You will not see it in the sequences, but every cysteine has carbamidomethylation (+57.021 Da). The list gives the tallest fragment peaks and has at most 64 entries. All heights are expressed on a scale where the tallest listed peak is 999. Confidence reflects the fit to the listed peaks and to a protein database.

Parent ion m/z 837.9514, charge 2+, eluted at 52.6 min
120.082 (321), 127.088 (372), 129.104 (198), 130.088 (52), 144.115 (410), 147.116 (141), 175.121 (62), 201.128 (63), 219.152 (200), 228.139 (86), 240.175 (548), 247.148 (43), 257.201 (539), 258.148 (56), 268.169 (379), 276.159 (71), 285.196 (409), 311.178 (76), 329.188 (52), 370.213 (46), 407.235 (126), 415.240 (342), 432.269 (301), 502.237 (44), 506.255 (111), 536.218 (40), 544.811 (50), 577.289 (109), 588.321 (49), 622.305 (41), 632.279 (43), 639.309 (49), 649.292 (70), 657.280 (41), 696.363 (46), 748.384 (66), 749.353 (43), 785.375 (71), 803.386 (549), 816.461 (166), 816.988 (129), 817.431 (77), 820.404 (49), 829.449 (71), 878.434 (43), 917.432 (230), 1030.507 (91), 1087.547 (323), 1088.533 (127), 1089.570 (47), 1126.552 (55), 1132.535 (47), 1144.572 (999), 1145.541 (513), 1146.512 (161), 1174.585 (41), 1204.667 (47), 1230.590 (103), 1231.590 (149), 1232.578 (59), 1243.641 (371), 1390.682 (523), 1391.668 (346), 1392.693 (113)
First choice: K(+43.01)IFVGGLNPEATEEK (90%)
PTMs: carbamylation on K1
Calculated monoisotopic mass: 1673.8625 Da
Mass error: +15.4 ppm
Matched intensity: 64%
Bonds covered: 11 of 14
Residues whose order the peaks leave open: K1-I2, P9-E10, T12-E13
Annotated peaks: 147.116 y1, 276.159 y2, 506.255 y4, 577.289 y5, 803.386 y7, 917.432 y8, 1030.507 y9, 1087.547 y10, 1144.572 y11, 1243.641 y12, 622.305 y12²⁺, 1390.682 y13, 285.196 b2, 432.269 b3, 129.104 y1-H2O, 130.088 y1-NH3, 258.148 y2-H2O, 785.375 y7-H2O, 1126.552 y11-H2O, 268.169 b2-NH3, 415.240 b3-NH3, 144.115 a1, 257.201 a2, 829.449 prec-NH3²⁺, 219.152 internal-FV-CO, 228.139 internal-LN, 247.148 internal-FV, 657.280 internal-PEATEE, 120.082 F immonium

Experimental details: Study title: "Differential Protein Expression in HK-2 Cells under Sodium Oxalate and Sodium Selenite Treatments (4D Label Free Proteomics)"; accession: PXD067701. Sample: Homo sapiens. The digesting enzyme was trypsin. The measurements used Q Exactive as the mass spectrometer and HCD for fragmentation.